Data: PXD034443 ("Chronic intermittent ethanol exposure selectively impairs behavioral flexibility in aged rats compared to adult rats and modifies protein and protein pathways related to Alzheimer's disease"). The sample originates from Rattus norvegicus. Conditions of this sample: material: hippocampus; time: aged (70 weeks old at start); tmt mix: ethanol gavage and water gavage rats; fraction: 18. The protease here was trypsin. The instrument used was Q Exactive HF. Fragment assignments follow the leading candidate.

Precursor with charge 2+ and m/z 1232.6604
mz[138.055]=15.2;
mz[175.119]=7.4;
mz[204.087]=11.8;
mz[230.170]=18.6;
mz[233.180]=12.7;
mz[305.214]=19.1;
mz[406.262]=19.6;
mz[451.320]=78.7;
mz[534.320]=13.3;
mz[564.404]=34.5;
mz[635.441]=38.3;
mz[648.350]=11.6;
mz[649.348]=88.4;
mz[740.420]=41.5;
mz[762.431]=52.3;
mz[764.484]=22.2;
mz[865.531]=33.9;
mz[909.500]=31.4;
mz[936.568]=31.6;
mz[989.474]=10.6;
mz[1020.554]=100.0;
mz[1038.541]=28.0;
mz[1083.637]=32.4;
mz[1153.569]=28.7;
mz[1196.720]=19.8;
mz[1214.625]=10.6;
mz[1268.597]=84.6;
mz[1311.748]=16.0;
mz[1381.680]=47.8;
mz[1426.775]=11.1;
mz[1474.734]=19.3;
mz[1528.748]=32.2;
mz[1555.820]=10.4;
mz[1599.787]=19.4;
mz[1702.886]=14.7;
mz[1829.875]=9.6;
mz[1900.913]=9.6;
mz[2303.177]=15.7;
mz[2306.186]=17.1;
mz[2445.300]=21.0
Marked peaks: {"451.320": "y(1) +K(+304.21)", "564.404": "y(2) +I", "635.441": "y(3) +A", "764.484": "y(4) +E", "865.531": "y(5) +T", "936.568": "y(6) +A", "1083.637": "y(7) +F", "1196.720": "y(8) +I", "1311.748": "y(9) +D", "1426.775": "y(10) +D", "1555.820": "y(11) +E", "1702.886": "y(12) +F", "406.262": "b(1) +(+304.21)-T", "534.320": "b(2) +Q", "649.348": "b(3) +D", "762.431": "b(4) +I", "909.500": "b(5) +F", "1038.541": "b(6) +E", "1153.569": "b(7) +D", "1268.597": "b(8) +D", "1381.680": "b(9) +I", "1528.748": "b(10) +F", "1599.787": "b(11) +A", "1829.875": "b(13) +TE", "1900.913": "b(14) +A", "305.214": "whole tag"}
Potential peptides:
1. (+304.21)-TQDIFEDDIFATEAIK(+304.21) | 0.99
PTMs: a TMTpro tag on the N-terminus and a TMTpro tag on K16; Molecular formula: C99[13C]14H176N20[15N]4O36; Monoisotopic mass: 2463.3030 Da; Precursor mass error: +1.3 ppm; Share of listed intensity explained: 73%; Bonds covered: 15 of 15; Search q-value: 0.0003; Residues whose order the peaks leave open: none